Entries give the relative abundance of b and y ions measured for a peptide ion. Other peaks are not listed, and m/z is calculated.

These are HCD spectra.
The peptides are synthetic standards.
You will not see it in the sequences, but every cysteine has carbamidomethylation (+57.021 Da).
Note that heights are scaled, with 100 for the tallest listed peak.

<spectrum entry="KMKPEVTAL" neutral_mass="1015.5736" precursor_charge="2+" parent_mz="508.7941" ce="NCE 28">
<mz_array>132.102 203.139 260.143 304.187 388.238 407.728 443.247 629.350 713.401 757.445 814.449 885.486 888.486</mz_array>
<intensity_array>70 100 24 31 30 28 64 48 78 31 97 59 54</intensity_array>
<label>"y1" "y2" "b2" "y3" "b3" "b7++" "b8++" "y6" "b6" "y7" "b7" "b8" "y8"</label>
</spectrum>

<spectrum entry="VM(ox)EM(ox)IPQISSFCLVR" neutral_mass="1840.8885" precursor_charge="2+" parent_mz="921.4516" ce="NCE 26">
<mz_array>175.119 247.111 376.154 523.189 603.819 636.273 781.403 868.435 974.469 981.519 1109.577 1206.630 1319.714</mz_array>
<intensity_array>5 8 6 23 3 27 5 19 3 5 5 100 6</intensity_array>
<label>"y1" "b2" "b3" "b4" "y10++" "b5" "y6" "y7" "b8" "y8" "y9" "y10" "y11"</label>
</spectrum>

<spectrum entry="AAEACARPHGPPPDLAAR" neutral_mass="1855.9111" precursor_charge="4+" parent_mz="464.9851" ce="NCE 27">
<mz_array>143.081 175.119 246.156 317.193 418.735 430.277 511.235 529.272 545.304 559.762 572.286 595.965 642.357 677.871 714.328 739.410 757.886 793.404</mz_array>
<intensity_array>46 28 30 65 24 51 45 22 52 42 52 46 55 29 100 37 23 33</intensity_array>
<label>"b2" "y1" "y2" "y3" "y8++" "y4" "b10++" "y15+++" "y5" "b11++" "y16+++" "y17+++" "y6" "y13++" "b14++" "y7" "y14++" "y15++"</label>
</spectrum>

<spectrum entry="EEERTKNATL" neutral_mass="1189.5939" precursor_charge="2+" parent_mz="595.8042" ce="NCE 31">
<mz_array>132.102 233.150 259.092 444.215 466.762 479.733 530.257 531.283 544.236 645.284 773.379 887.422 932.516 958.459 1059.506</mz_array>
<intensity_array>22 100 28 28 46 61 78 15 15 23 86 64 28 78 12</intensity_array>
<label>"y1" "y2" "b2" "b7++" "y8++" "b8++" "b9++" "y9++" "b4" "b5" "b6" "b7" "y8" "b8" "b9"</label>
</spectrum>

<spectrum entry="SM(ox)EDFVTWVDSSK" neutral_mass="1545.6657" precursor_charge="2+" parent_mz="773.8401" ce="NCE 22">
<mz_array>147.113 234.145 235.075 321.177 364.117 436.204 479.144 535.272 626.213 721.352 725.281 730.324 822.399 826.329 921.468 1012.408 1068.536 1111.476 1183.563 1226.503 1312.606</mz_array>
<intensity_array>3 6 60 13 24 39 29 31 26 42 37 8 100 15 50 9 29 9 30 4 61</intensity_array>
<label>"y1" "y2" "b2" "y3" "b3" "y4" "b4" "y5" "b5" "y6" "b6" "y12++" "y7" "b7" "y8" "b8" "y9" "b9" "y10" "b10" "y11"</label>
</spectrum>

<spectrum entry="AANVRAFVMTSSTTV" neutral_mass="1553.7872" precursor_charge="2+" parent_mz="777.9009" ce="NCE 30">
<mz_array>118.086 143.081 219.134 257.124 320.182 407.214 415.238 480.758 512.294 531.282 583.331 595.293 600.308 618.314 730.399 829.468 960.508 1061.556 1148.588 1199.609 1235.620 1336.668</mz_array>
<intensity_array>8 8 86 5 14 5 6 15 10 43 10 8 18 6 37 99 100 54 47 6 45 35</intensity_array>
<label>"y1" "b2" "y2" "b3" "y3" "y4" "b8++" "b9++" "b5" "b10++" "b6" "y6" "y11++" "b12++" "b7" "b8" "b9" "b10" "b11" "y11" "b12" "b13"</label>
</spectrum>

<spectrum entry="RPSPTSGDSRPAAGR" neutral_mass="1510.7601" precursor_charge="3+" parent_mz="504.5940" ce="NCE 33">
<mz_array>175.119 236.137 357.704 471.267 521.257 586.294 629.810 640.821 669.331 678.337 798.374</mz_array>
<intensity_array>2 3 100 13 5 2 1 1 3 10 33</intensity_array>
<label>"y1" "y5++" "y7++" "y5" "b10++" "y12++" "y13++" "b13++" "b14++" "y14++" "b8"</label>
</spectrum>

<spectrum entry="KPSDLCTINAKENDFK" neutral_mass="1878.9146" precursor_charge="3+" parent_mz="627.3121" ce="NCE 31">
<mz_array>147.113 157.097 226.155 294.181 351.168 390.698 401.692 409.208 426.217 428.214 483.238 523.251 541.298 590.304 652.294 670.319 679.343 701.329 726.861 736.364 780.389 784.375 793.878 802.376 827.891 851.426 867.412 876.417 915.460 965.469 1029.503 1078.553 1100.541 1179.600 1339.631</mz_array>
<intensity_array>41 4 22 100 4 4 4 4 8 10 14 16 16 10 33 16 8 18 8 4 29 24 43 37 27 25 10 69 16 57 10 14 14 16 6</intensity_array>
<label>"y1" "b3++" "b2" "y2" "b6++" "y6++" "b7++" "y3" "y7++" "b4" "y8++" "y4" "b5" "y10++" "y5" "y11++" "b12++" "b6" "y12++" "b13++" "y6" "y13++" "b14++" "b7" "y14++" "y7" "b15++" "y15++" "b8" "y8" "b9" "y9" "b10" "y10" "y11"</label>
</spectrum>

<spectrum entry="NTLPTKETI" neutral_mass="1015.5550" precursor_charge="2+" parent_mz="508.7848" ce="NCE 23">
<mz_array>132.102 216.098 233.150 329.182 344.697 401.239 443.237 490.287 591.335 688.388 784.420 801.472 885.468</mz_array>
<intensity_array>5 29 3 15 5 6 3 2 1 100 3 23 8</intensity_array>
<label>"y1" "b2" "y2" "b3" "y6++" "y7++" "b8++" "y4" "y5" "y6" "b7" "y7" "b8"</label>
</spectrum>

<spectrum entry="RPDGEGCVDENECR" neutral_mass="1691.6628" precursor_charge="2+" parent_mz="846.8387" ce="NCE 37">
<mz_array>175.119 254.161 335.150 369.188 578.235 707.278 772.304 986.400 1115.442 1138.425 1324.489 1358.528 1439.516 1536.569</mz_array>
<intensity_array>42 42 77 100 17 65 19 60 12 17 70 10 13 22</intensity_array>
<label>"y1" "b2" "y2" "b3" "y4" "y5" "b7" "b9" "b10" "y9" "y11" "b12" "y12" "y13"</label>
</spectrum>

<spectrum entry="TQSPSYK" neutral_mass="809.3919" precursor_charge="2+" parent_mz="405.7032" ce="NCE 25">
<mz_array>147.113 230.114 247.634 310.176 317.146 355.179 494.261 581.293 709.352</mz_array>
<intensity_array>9 40 3 9 6 3 23 100 9</intensity_array>
<label>"y1" "b2" "y4++" "y2" "b3" "y6++" "y4" "y5" "y6"</label>
</spectrum>

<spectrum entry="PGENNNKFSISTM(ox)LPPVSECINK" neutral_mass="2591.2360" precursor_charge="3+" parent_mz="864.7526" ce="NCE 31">
<mz_array>147.113 155.081 261.156 284.124 398.167 473.737 522.263 534.270 626.253 645.310 663.313 718.827 750.345 754.348 775.369 846.421 849.413 901.416 946.466 988.448 1043.519 1101.532 1156.603 1188.564 1289.612 1436.647 1549.732</mz_array>
<intensity_array>4 2 5 2 2 6 51 5 4 2 2 5 8 6 4 2 5 4 26 4 100 7 8 3 2 2 7</intensity_array>
<label>"y1" "b2" "y2" "b3" "b4" "y8++" "y9++" "y4" "b6" "b12++" "y5" "b13++" "y6" "b7" "b14++" "y15++" "y7" "b8" "y8" "b9" "y9" "b10" "y10" "b11" "b12" "b13" "b14"</label>
</spectrum>

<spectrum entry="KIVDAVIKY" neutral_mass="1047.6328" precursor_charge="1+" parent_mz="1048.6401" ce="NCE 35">
<mz_array>182.081 242.186 310.176 341.255 423.260 456.282 522.329 527.319 593.366 626.387 708.393 739.471 807.461 867.566</mz_array>
<intensity_array>2 25 27 27 7 25 5 48 9 100 5 51 4 9</intensity_array>
<label>"y1" "b2" "y2" "b3" "y3" "b4" "y4" "b5" "y5" "b6" "y6" "b7" "y7" "b8"</label>
</spectrum>